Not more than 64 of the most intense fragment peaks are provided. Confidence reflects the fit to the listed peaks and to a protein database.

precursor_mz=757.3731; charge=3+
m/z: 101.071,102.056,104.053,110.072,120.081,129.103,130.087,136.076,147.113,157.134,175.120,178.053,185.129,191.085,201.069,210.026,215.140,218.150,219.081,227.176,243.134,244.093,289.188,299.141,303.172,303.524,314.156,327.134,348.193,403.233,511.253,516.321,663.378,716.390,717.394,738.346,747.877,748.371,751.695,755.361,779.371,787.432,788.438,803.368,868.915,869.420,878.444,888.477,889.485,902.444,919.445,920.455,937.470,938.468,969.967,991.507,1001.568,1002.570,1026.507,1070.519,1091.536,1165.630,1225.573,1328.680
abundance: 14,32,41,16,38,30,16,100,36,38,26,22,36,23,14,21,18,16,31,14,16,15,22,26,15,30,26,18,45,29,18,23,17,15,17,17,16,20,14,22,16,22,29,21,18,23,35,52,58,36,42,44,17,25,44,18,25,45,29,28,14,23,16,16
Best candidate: MSLTTGAVHFGLSTESDM(+15.99)ITR, probability 90%
Elemental formula: C95H156N26O34S2; Theoretical neutral mass: 2269.0719 Da; Mass error: +11.3 ppm; Matched intensity: 28%; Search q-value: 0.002; Order not fixed by the main ion series: M1-S2, G6-V8, H9-F10, G11-E15, S16-T20
Peak labels:
102.056 → imm(E)
104.053 → imm(M)
110.072 → imm(H)
120.081 → imm(F)
175.120 → y1
191.085 → a2
201.069 → b2-H2O
219.081 → b2
314.156 → b3-H2O
738.346 → y6
751.695 → precursor-NH3+++
755.361 → y13++
868.915 → y16++
869.420 → y16++ iso1
919.445 → y17++
969.967 → y18++
1026.507 → y19++
1225.573 → y11

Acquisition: Sample source (organism): Cohnella sp. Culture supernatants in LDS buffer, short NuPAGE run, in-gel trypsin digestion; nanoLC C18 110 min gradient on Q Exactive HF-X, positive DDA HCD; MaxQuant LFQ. Experimental condition: strain: 56 VKM B-36720; genome: JAZDQE000000000; material: culture supernatant (secretome); extract: in-gel tryptic digest. Digest: trypsin. MS2 fragmentation method: HCD.